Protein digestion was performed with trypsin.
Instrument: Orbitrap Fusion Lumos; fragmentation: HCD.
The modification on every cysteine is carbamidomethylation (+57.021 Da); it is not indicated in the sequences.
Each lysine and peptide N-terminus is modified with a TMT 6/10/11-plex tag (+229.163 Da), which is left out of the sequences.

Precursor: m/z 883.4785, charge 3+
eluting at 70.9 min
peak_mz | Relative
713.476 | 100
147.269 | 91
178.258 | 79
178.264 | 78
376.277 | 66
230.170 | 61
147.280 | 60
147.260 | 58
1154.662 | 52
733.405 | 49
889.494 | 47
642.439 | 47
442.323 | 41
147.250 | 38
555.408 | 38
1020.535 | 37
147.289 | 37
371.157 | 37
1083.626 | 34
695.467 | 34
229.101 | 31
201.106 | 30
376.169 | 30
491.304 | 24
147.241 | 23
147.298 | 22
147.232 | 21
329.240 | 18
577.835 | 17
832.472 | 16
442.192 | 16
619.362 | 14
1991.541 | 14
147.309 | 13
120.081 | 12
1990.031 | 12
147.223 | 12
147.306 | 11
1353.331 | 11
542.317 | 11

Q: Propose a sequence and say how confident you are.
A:
- VIISAPSADAPMFVMGVNQDK	99%

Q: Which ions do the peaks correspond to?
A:
- 376.277: y1
- 491.304: y2
- 619.362: y3
- 733.405: y4
- 832.472: y5
- 889.494: y6
- 1020.535: y7
- 329.240: b1
- 442.323: b2
- 555.408: b3
- 642.439: b4
- 713.476: b5
- 1083.626: b9
- 1154.662: b10
- 695.467: b5-H2O
- 201.106: int. PM-CO
- 229.101: int. PM
- 371.157: int. PSAD
- 376.169: int. PMF
- 442.192: int. PSADA
- 120.081: immonium F
- 230.170: intact tag

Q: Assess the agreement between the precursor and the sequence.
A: The theoretical m/z is 883.4779, which gives an error of +0.7 ppm.